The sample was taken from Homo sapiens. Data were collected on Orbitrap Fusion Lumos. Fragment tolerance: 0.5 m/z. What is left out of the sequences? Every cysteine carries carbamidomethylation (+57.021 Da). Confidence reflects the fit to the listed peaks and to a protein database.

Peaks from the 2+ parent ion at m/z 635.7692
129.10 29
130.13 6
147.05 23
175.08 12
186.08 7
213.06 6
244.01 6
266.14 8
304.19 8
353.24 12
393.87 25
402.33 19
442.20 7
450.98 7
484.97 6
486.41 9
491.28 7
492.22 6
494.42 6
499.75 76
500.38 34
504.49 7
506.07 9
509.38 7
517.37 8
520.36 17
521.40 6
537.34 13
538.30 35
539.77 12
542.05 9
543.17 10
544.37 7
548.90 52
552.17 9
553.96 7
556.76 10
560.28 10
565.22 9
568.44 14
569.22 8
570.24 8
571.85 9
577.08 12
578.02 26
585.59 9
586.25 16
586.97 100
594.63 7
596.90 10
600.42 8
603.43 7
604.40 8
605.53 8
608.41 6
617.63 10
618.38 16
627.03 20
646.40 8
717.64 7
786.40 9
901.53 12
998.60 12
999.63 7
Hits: {"EQLS(+79.97)SSDTAPR": "45%", "EQLSS(+79.97)SDTAPR": "10%"}
Positional isomers that this scan does not fully resolve.
Observed mass: 1269.524 Da
Ion assignments, assuming the first:
precursor-H3PO4++ 586.97
b4 538.30
precursor-H2O++ 627.03
b4-H2O 520.36
b10-H3PO4 998.60
b3-H2O 353.24
y1 175.08
b9-H3PO4 901.53
y6 646.40
b10-H3PO4 isotope 999.63
b4-H2O isotope 521.40